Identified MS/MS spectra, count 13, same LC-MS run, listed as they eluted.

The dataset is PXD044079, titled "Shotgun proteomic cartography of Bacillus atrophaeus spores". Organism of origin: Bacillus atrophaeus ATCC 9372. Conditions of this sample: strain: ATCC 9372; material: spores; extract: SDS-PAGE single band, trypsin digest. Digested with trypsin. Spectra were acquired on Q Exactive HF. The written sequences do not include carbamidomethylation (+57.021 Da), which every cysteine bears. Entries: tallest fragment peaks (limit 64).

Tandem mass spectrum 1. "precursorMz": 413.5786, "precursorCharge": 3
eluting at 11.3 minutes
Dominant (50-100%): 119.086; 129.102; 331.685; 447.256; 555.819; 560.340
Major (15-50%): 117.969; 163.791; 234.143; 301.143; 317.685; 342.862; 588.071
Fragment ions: y1-H2O = 129.10 | y10 2+ = 555.82 | y5 = 560.34 | y4 = 447.26 | b6-NH3 2+ = 331.69 | y2 = 234.14
Interpretation: KGKDHLIVNSK, probability 0.90
Observed mass: 1237.714 Da

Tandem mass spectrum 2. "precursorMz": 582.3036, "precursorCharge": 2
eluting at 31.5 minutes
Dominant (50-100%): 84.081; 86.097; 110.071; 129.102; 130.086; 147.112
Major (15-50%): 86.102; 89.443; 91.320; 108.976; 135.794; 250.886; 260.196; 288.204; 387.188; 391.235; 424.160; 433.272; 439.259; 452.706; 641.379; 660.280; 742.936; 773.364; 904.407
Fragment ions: y1 = 147.11 | y1-H2O = 129.10 | imm L/I = 86.10 | imm H = 110.07 | y1-NH3 = 130.09 | imm K-NH3 = 84.08 | b7 2+ = 387.19 | b7 = 773.36 | y2 = 260.20 | b8 = 904.41 | b6 = 660.28 | y3 = 391.24 | y5 = 641.38 | b8 2+ = 452.71 | b4 = 424.16 | y7 2+ = 439.26
Interpretation: GDNHVHIMIK, probability 0.99
Observed mass: 1162.593 Da

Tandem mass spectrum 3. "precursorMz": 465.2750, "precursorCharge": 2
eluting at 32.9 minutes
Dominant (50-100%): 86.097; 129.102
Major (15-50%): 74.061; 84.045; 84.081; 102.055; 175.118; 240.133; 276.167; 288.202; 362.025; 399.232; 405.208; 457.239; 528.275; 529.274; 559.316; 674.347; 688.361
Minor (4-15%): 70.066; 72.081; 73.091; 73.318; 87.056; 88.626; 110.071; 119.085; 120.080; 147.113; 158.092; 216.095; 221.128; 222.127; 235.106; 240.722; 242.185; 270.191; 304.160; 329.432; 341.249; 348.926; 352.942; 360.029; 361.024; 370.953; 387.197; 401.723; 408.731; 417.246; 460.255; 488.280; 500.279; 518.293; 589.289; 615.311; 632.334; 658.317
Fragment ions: imm L/I = 86.10 | y6 = 688.36 | y2 = 288.20 | imm E = 102.06 | y1 = 175.12 | imm K-NH3 = 84.08 | imm E-H2O = 84.05 | y5 = 589.29 | y7 2+ = 408.73 | imm V = 72.08 | y1-NH3 = 158.09 | b2 = 242.19 | y4 = 460.26 | b3 = 341.25
Interpretation: LKVEGDLR, probability 0.99
Observed mass: 928.535 Da
Probably mixed in: RIEEETNLETR (3+, m/z 463.90): b2 = 270.19 | y2 = 276.17 | b3 = 399.23 | y3 = 405.21 | y4 = 518.29 | b4 = 528.28 | y5 = 632.33

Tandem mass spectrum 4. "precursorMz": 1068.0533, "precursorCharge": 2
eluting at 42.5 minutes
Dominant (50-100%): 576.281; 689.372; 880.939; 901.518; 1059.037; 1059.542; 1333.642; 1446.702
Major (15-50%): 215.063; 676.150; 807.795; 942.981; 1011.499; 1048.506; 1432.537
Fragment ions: parent-NH3 2+ = 1059.54 | b6 = 689.37 | y12 = 1333.64 | b8 = 901.52 | parent-H2O 2+ = 1059.04 | b5 = 576.28 | y13 = 1446.70 | b16 2+ = 880.94 | y18 2+ = 1011.50 | y9 = 1048.51 | y17 2+ = 942.98
Interpretation: IHTSHILVADKDTAEEVEK, probability 0.90
Observed mass: 2134.092 Da

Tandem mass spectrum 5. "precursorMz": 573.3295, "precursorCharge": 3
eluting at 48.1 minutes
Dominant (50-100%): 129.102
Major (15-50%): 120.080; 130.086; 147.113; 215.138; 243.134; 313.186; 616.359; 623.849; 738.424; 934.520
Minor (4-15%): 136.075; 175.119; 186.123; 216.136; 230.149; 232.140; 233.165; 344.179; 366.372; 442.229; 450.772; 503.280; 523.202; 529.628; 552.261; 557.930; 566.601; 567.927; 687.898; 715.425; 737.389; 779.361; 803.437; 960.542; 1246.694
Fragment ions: y1-H2O = 129.10 | y8 = 934.52 | a2 = 215.14 | y11 2+ = 623.85 | int KPS = 313.19 | y1 = 147.11 | y1-NH3 = 130.09 | b2 = 243.13 | y13 2+ = 738.42 | imm Y = 136.08 | y11 = 1246.69 | y12 2+ = 687.90 | b3 = 344.18
Interpretation: IETKPSKPDYLVTVK, probability 0.90
Observed mass: 1716.967 Da

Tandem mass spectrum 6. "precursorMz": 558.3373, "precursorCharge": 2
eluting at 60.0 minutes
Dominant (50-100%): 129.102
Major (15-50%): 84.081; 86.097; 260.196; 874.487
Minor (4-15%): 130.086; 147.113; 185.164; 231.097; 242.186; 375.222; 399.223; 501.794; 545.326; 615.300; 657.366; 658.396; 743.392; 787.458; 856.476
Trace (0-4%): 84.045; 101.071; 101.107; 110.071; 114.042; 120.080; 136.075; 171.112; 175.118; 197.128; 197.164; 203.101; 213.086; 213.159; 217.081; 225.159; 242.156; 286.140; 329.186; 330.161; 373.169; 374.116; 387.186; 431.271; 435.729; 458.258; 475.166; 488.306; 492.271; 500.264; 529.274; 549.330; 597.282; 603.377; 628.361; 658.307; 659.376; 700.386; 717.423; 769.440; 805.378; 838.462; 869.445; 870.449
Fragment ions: y1-H2O = 129.10 | y8 = 874.49 | imm L/I = 86.10 | y2 = 260.20 | imm K-NH3 = 84.08 | b2 = 242.19 | y1 = 147.11 | b8 = 856.48 | y9 2+ = 501.79 | y5 = 545.33 | y3 = 375.22 | y1-NH3 = 130.09 | int LGID = 399.22 | y7 = 787.46 | int LG = 171.11 | int SELG = 387.19 | parent-H2O 2+ = 549.33 | int GID = 286.14 | b8-H2O = 838.46 | b2-NH3 = 225.16 | imm E-H2O = 84.05 | y4 = 488.31 | b4 = 458.26 | int SE = 217.08 | imm K = 101.11 | y7-H2O = 769.44 | b6 = 628.36
Interpretation: LKSELGIDIK, probability 0.99
Observed mass: 1114.660 Da

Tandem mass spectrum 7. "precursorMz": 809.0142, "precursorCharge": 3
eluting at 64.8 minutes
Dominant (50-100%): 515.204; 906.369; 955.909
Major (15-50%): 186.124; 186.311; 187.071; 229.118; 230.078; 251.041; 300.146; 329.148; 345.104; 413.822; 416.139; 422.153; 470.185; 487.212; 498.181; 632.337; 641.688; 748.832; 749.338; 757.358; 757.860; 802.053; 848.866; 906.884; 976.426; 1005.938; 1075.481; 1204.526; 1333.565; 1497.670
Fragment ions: y16 2+ = 955.91 | b5 = 515.20 | y15 2+ = 906.37 | y12 2+ isotope = 749.34 | y8 = 976.43 | y10 = 1204.53 | y12 2+ = 748.83 | y11 = 1333.57 | b2 = 187.07 | b5-NH3 = 498.18 | y9 = 1075.48 | a5 = 487.21 | y14 2+ = 848.87 | int DDN = 345.10 | y5 = 632.34 | b4 = 416.14 | int EYE = 422.15 | int EV = 229.12
Interpretation: ADDNVVDAEYEEVNDDDQNKK, probability 0.99
Observed mass: 2424.021 Da

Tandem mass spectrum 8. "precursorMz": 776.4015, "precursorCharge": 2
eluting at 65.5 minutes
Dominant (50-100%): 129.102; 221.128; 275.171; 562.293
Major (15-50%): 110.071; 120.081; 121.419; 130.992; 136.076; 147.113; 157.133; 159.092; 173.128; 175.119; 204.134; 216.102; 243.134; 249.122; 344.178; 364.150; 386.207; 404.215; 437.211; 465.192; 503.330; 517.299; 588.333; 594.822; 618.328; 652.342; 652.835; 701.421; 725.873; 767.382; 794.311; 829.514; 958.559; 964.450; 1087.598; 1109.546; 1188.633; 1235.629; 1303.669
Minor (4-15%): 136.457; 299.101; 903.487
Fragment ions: a2 = 221.13 | y1-H2O = 129.10 | y3 = 275.17 | y2 = 204.13 | y6 = 588.33 | y12 = 1303.67 | y12 2+ = 652.34 | b2 = 249.12 | b3 = 364.15 | y7 = 701.42 | y9 = 958.56 | y1 = 147.11 | y4 = 404.22 | y5 = 517.30 | int IE = 243.13 | parent-H2O 2+ = 767.38 | y13 2+ = 725.87 | b4 = 465.19 | imm F = 120.08 | y8 = 829.51 | y11 = 1188.63 | y4-H2O = 386.21 | y11 2+ = 594.82 | b8 = 964.45 | y10 = 1087.60
Interpretation: TFDTEEKIAIEAGK, probability 0.99
Observed mass: 1550.788 Da

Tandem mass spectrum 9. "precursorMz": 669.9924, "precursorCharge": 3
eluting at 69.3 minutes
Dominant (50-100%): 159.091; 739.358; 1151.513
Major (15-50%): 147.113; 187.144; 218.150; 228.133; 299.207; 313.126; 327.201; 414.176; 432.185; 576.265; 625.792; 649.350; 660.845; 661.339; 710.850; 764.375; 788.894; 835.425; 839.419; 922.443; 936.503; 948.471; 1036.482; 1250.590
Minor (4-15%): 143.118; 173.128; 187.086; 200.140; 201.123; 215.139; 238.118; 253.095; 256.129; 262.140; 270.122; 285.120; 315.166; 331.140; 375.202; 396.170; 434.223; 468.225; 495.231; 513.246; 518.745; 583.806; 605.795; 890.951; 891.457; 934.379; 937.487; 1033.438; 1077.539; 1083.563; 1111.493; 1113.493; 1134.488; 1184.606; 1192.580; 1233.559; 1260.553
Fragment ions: imm W = 159.09 | y11 = 1151.51 | y15 2+ = 739.36 | y2 = 218.15 | int GGI = 228.13 | y8 = 835.43 | y12 = 1250.59 | b4-H2O = 414.18 | y10 = 1036.48 | y16 2+ = 788.89 | y9 = 922.44 | y17 2+ = 839.42 | b3-H2O = 313.13 | y12 2+ = 625.79 | y6 = 649.35 | y1 = 147.11 | y7 = 764.38 | b4 = 432.19 | y11 2+ = 576.27 | int VGGI = 327.20 | y14 2+ = 710.85 | b5-H2O = 513.25 | y11-NH3 = 1134.49 | y2-NH3 = 201.12 | y2-H2O = 200.14 | y4 = 434.22 | y10 2+ = 518.75 | y3-H2O = 315.17 | y12-NH3 = 1233.56 | b3 = 331.14
Interpretation: GSWTVGGIVDNSADSKTDAK, probability 0.99
Observed mass: 2006.955 Da

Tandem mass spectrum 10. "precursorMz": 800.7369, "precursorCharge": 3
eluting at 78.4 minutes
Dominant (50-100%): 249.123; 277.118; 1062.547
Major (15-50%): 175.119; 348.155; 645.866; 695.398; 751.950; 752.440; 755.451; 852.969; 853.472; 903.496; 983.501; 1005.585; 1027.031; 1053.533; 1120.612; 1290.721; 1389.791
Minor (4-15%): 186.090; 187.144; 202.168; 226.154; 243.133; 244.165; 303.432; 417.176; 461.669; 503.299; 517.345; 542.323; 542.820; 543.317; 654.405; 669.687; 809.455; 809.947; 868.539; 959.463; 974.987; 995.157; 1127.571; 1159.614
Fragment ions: b2 = 277.12 | a2 = 249.12 | y19 2+ = 1062.55 | y16 2+ = 903.50 | y18 2+ = 1027.03 | y15 2+ isotope = 853.47 | y15 2+ = 852.97 | y11 = 1290.72 | y13 2+ = 751.95 | y17 2+ = 983.50 | y12 = 1389.79 | b3 = 348.16 | y1 = 175.12 | y9 = 1120.61 | y8 = 1005.59 | y19-H2O 2+ = 1053.53 | y6 = 755.45 | y12 2+ = 695.40 | y11 2+ = 645.87 | y7 = 868.54 | y17-NH3 2+ = 974.99 | y8 2+ = 503.30 | y14 2+ = 809.46 | y5 = 654.41 | y4 = 517.35 | b4-H2O = 417.18
Interpretation: FEASCTSDIVGIDHLTHTLKR, probability 0.99
Observed mass: 2399.189 Da

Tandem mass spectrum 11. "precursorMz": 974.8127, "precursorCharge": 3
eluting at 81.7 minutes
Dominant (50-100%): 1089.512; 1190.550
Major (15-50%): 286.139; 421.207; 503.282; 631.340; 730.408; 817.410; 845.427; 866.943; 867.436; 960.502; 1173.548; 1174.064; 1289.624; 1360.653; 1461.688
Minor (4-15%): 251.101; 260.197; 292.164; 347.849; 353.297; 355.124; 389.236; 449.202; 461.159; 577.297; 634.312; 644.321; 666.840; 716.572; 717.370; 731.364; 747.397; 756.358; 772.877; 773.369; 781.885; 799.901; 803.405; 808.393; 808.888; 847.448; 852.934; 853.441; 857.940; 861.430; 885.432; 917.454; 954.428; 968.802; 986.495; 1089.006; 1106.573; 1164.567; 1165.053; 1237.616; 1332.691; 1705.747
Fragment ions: y10 = 1190.55 | y9 = 1089.51 | y11 = 1289.62 | y12 = 1360.65 | b3 = 286.14 | b16 2+ = 866.94 | b15 2+ = 817.41 | a4 = 421.21 | y13 = 1461.69 | y6 = 730.41 | b9 = 960.50 | y5 = 631.34 | y21 2+ = 1173.55 | y4 = 503.28 | y7 = 845.43 | b13 2+ = 731.36 | b7 = 747.40 | b12 2+ = 666.84 | b4 = 449.20 | y2 = 260.20 | b17 2+ = 917.45 | y15 = 1705.75 | b14 2+ = 781.89 | b14-NH3 2+ = 773.37 | b5 = 577.30 | b8 = 861.43 | parent-H2O 3+ = 968.80 | b15-NH3 2+ = 808.89 | y3 = 389.24 | y21-NH3 2+ = 1165.05 | int YK = 292.16 | b16-H2O 2+ = 857.94 | b12 = 1332.69 | y21-H2O 2+ = 1164.57 | b15-H2O 2+ = 808.39 | y22 2+ = 1237.62 | b6 = 634.31 | b14-H2O 2+ = 772.88
Interpretation: LGDYKGLNVEKDETAVTDEDVQNELK, probability 0.99
Observed mass: 2921.416 Da

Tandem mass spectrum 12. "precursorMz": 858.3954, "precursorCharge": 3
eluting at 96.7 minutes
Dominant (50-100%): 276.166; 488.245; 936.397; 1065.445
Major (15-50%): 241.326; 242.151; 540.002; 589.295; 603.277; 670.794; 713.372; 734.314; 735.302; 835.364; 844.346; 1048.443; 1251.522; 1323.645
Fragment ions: y4 = 488.25 | y2 = 276.17 | y9 = 1065.45 | y8 = 936.40 | y10 = 1251.52 | y6 = 734.31 | y7 = 835.36 | y5 = 603.28 | y9-NH3 = 1048.44 | int QL = 242.15
Interpretation: YKGLGEM[+15.9949]NATQLWETTMDPDTR, probability 0.90
Observed mass: 2572.164 Da

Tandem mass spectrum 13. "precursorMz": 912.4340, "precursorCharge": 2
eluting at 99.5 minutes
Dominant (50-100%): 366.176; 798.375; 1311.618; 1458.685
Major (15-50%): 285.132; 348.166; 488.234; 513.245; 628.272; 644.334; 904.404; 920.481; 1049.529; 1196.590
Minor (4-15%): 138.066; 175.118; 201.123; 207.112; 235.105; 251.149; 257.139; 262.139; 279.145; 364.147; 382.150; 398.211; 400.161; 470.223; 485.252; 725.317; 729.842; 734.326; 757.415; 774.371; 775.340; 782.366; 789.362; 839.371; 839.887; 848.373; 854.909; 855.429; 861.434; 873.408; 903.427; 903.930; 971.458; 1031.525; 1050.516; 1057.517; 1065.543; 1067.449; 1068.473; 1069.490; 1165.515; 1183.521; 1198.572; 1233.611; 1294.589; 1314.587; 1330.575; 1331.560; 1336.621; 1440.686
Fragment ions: b3 = 366.18 | y11 = 1458.69 | y12 2+ = 798.38 | y10 = 1311.62 | y9 = 1196.59 | b3-H2O = 348.17 | int HF = 285.13 | b5 = 628.27 | y4 = 488.23 | y8 = 1049.53 | y7 = 920.48 | y5 = 644.33 | b4 = 513.25 | b10 = 1336.62 | parent-NH3 2+ = 903.93 | int HF-CO = 257.14 | int HFD = 400.16 | a2 = 201.12 | y13 2+ = 854.91 | int IH = 251.15 | y12-H2O 2+ = 789.36 | b13 2+ = 839.37 | parent-H2O 2+ = 903.43 | y6 = 757.42 | y2 = 262.14 | y11 2+ = 729.84 | a4 = 485.25 | b8 = 1067.45 | y8-H2O = 1031.53 | b6 = 775.34 | y4-H2O = 470.22 | y10-NH3 = 1294.59 | y11-H2O = 1440.69
Interpretation: DIHFDFEYLRPEDK, probability 0.99
Observed mass: 1822.853 Da